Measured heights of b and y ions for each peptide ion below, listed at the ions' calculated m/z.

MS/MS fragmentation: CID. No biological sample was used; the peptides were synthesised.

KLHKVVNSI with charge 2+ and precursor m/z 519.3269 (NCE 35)
#1 453.780, 100% = b8(2+)
#2 796.468, 84% = y7
#3 455.279, 60% = y8(2+)
#4 398.737, 48% = y7(2+)
#5 659.409, 42% = y6
#6 705.477, 39% = b6
#7 909.552, 37% = y8
#8 410.264, 36% = b7(2+)
#9 379.245, 32% = b3
#10 606.409, 24% = b5
#11 242.186, 19% = b2
#12 507.340, 17% = b4
#13 819.520, 15% = b7
#14 333.177, 13% = y3
#15 219.134, 13% = y2
#16 432.245, 9% = y4
#17 531.314, 6% = y5
#18 353.242, 3% = b6(2+)
#19 906.552, 2% = b8
#20 330.208, 1% = y6(2+)
#21 303.708, 1% = b5(2+)
#22 254.174, 1% = b4(2+)

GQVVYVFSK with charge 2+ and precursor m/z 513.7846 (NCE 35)
#1 742.413, 100% = y6
#2 841.482, 79% = y7
#3 643.345, 42% = y5
#4 186.087, 39% = b2
#5 285.156, 37% = b3
#6 384.224, 18% = b4
#7 480.282, 10% = y4
#8 381.213, 10% = y3
#9 646.356, 8% = b6
#10 547.287, 7% = b5
#11 793.424, 6% = b7
#12 234.145, 4% = y2
#13 485.274, 3% = y8(2+)
#14 880.456, 2% = b8
#15 421.245, 2% = y7(2+)
#16 147.113, 1% = y1
#17 322.176, 1% = y5(2+)
#18 969.540, 1% = y8

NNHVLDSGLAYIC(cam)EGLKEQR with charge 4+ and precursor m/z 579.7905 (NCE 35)
#1 648.324, 100% = y10(2+)
#2 683.843, 77% = y11(2+)
#3 511.257, 51% = b10(2+)
#4 649.330, 35% = b12(2+)
#5 475.738, 35% = b9(2+)
#6 566.793, 30% = y9(2+)
#7 456.231, 27% = y11(3+)
#8 432.552, 18% = y10(3+)
#9 510.251, 14% = y8(2+)
#10 493.926, 10% = y12(3+)
#11 837.385, 9% = b8
#12 740.385, 8% = y12(2+)
#13 950.469, 6% = b9
#14 768.896, 5% = y13(2+)
#15 592.788, 5% = b11(2+)
#16 541.943, 4% = y14(3+)
#17 1021.506, 4% = b10
#18 696.690, 3% = y18(3+)
#19 419.196, 3% = b8(2+)
#20 560.315, 3% = y4
#21 693.331, 3% = b6
#22 734.704, 2% = y19(3+)
#23 812.412, 2% = y14(2+)
#24 365.714, 2% = y6(2+)
#25 366.152, 2% = b3
#26 430.235, 2% = y7(2+)
#27 780.363, 2% = b7
#28 465.220, 1% = b4
#29 730.421, 1% = y6
#30 729.346, 1% = b13(2+)
#31 617.980, 1% = y16(3+)
#32 651.003, 1% = y17(3+)
#33 859.463, 1% = y7
#34 714.681, 1% = b19(3+)
#35 303.178, 1% = y2
#36 822.378, 1% = b15(2+)
#37 378.197, 1% = y9(3+)
#38 390.685, 1% = b7(2+)
#39 869.925, 1% = y15(2+)
#40 671.995, 1% = b18(3+)
#41 878.920, 1% = b16(2+)
#42 229.093, 1% = b2
#43 793.867, 1% = b14(2+)
#44 340.503, 1% = y8(3+)
#45 347.169, 1% = b6(2+)
#46 1184.569, 1% = b11
#47 244.145, 1% = y6(3+)
#48 233.114, 1% = b4(2+)
#49 280.661, 1% = y4(2+)
#50 175.119, 1% = y1
#51 289.656, 1% = b5(2+)
#52 337.203, 1% = y5(2+)
#53 1071.518, 1% = b19(2+)
#54 673.399, 1% = y5
#55 225.138, 1% = y5(3+)
#56 1007.489, 1% = b18(2+)
#57 432.220, 1% = y3
#58 942.967, 1% = b17(2+)
#59 1044.531, 1% = y18(2+)
#60 287.159, 1% = y7(3+)
#61 976.001, 1% = y17(2+)
#62 187.443, 1% = y4(3+)
#63 1101.552, 1% = y19(2+)

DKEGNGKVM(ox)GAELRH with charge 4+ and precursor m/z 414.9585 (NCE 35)
#1 516.743, 100% = b10(2+)
#2 213.135, 90% = y3(2+)
#3 554.305, 84% = y4
#4 425.262, 53% = y3
#5 616.782, 41% = b12(2+)
#6 471.902, 39% = y13(3+)
#7 464.737, 37% = y8(2+)
#8 156.077, 35% = y1
#9 428.887, 25% = y12(3+)
#10 312.178, 22% = y2
#11 557.295, 22% = y10(2+)
#12 544.236, 21% = b5
#13 552.261, 18% = b11(2+)
#14 344.831, 18% = b10(3+)
#15 373.172, 16% = b3
#16 209.119, 13% = y5(3+)
#17 310.160, 12% = y8(3+)
#18 243.789, 12% = b7(3+)
#19 244.129, 12% = b2
#20 514.600, 11% = y14(3+)
#21 682.363, 11% = y6
#22 341.685, 11% = y6(2+)
#23 277.656, 10% = y4(2+)
#24 313.174, 10% = y5(2+)
#25 371.866, 9% = y10(3+)
#26 368.510, 8% = b11(3+)
#27 488.232, 8% = b9(2+)
#28 325.824, 7% = b9(3+)
#29 528.785, 6% = y9(2+)
#30 352.859, 4% = y9(3+)
#31 430.193, 4% = b4
#32 614.317, 4% = y11(2+)
#33 625.342, 4% = y5
#34 729.353, 4% = b7
#35 771.396, 3% = y14(2+)
#36 365.180, 3% = b7(2+)
#37 642.828, 3% = y12(2+)
#38 601.258, 3% = b6
#39 228.126, 2% = y6(3+)
#40 185.440, 2% = y4(3+)
#41 276.812, 2% = b8(3+)
#42 277.138, 2% = y7(3+)
#43 673.324, 1% = b13(2+)
#44 449.219, 1% = b13(3+)
#45 272.622, 1% = b5(2+)
#46 301.132, 1% = b6(2+)
#47 415.203, 1% = y7(2+)
#48 828.421, 1% = b8
#49 215.600, 1% = b4(2+)
#50 187.090, 1% = b3(2+)
#51 707.349, 1% = y13(2+)
#52 829.398, 1% = y7
#53 751.375, 1% = b14(2+)
#54 928.467, 1% = y8
#55 975.456, 1% = b9
#56 1032.478, 1% = b10
#57 142.425, 1% = y3(3+)
#58 409.880, 1% = y11(3+)

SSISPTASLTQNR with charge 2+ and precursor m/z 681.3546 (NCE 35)
#1 987.522, 100% = y9
#2 537.781, 41% = y10(2+)
#3 1074.554, 35% = y10
#4 494.265, 31% = y9(2+)
#5 718.384, 30% = y6
#6 375.187, 23% = b4
#7 518.268, 22% = y4
#8 594.323, 18% = y11(2+)
#9 631.352, 12% = y5
#10 644.325, 10% = b7
#11 789.421, 10% = y7
#12 417.220, 7% = y3
#13 890.469, 6% = y8
#14 289.162, 5% = y2
#15 573.288, 4% = b6
#16 1187.590, 4% = b12
#17 1187.638, 4% = y11
#18 844.441, 4% = b9
#19 288.155, 4% = b3
#20 731.357, 3% = b8
#21 945.489, 2% = b10
#22 1073.547, 2% = b11
#23 637.839, 2% = y12(2+)
#24 472.240, 1% = b5
#25 445.738, 1% = y8(2+)
#26 359.696, 1% = y6(2+)
#27 395.214, 1% = y7(2+)

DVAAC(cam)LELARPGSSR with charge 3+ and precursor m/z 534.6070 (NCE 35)
#1 623.322, 100% = y11(2+)
#2 658.841, 87% = y12(2+)
#3 550.282, 66% = b10(2+)
#4 503.257, 62% = y5
#5 659.358, 53% = y6
#6 215.103, 40% = b2
#7 543.307, 28% = y10(2+)
#8 486.765, 24% = y9(2+)
#9 286.140, 22% = b3
#10 330.183, 18% = y6(2+)
#11 422.243, 16% = y8(2+)
#12 670.835, 15% = b13(2+)
#13 357.177, 15% = b4
#14 365.701, 14% = y7(2+)
#15 517.208, 11% = b5
#16 630.292, 7% = b6
#17 759.334, 6% = b7
#18 943.455, 5% = b9
#19 872.418, 3% = b8
#20 252.132, 2% = y5(2+)
#21 406.204, 2% = y4
#22 175.095, 2% = y3(2+)
#23 175.119, 2% = y1
#24 714.351, 2% = b14(2+)
#25 1099.556, 1% = b10
#26 349.183, 1% = y3
#27 730.395, 1% = y7
#28 262.151, 1% = y2
#29 843.480, 1% = y8

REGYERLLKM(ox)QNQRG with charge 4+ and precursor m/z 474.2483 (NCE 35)
#1 573.325, 100% = b9(2+)
#2 509.277, 34% = b8(2+)
#3 517.940, 22% = y12(3+)
#4 420.572, 21% = y10(3+)
#5 360.199, 19% = y3
#6 602.300, 18% = y5
#7 635.278, 14% = b5
#8 452.735, 14% = b7(2+)
#9 343.172, 13% = b3
#10 506.236, 13% = b4
#11 552.303, 12% = y9(2+)
#12 396.193, 11% = b6(2+)
#13 431.564, 11% = b10(3+)
#14 536.947, 10% = y13(3+)
#15 375.172, 9% = y6(2+)
#16 495.761, 9% = y8(2+)
#17 463.586, 7% = y11(3+)
#18 286.151, 6% = b2
#19 804.917, 5% = y13(2+)
#20 579.962, 5% = y14(3+)
#21 606.985, 5% = b14(3+)
#22 776.407, 4% = y12(2+)
#23 749.336, 4% = y6
#24 512.265, 4% = b12(3+)
#25 630.354, 4% = y10(2+)
#26 293.148, 3% = y7(3+)
#27 232.140, 3% = y2
#28 710.872, 3% = b11(2+)
#29 382.552, 2% = b9(3+)
#30 301.654, 2% = y5(2+)
#31 869.439, 2% = y14(2+)
#32 554.951, 2% = b13(3+)
#33 302.159, 1% = b7(3+)
#34 368.538, 1% = y9(3+)
#35 694.875, 1% = y11(2+)
#36 877.431, 1% = y7
#37 237.625, 1% = y4(2+)
#38 767.893, 1% = b12(2+)
#39 791.379, 1% = b6
#40 172.090, 1% = b3(2+)
#41 318.143, 1% = b5(2+)
#42 264.465, 1% = b6(3+)
#43 474.242, 1% = y4
#44 474.250, 1% = b11(3+)
#45 1292.678, 1% = b10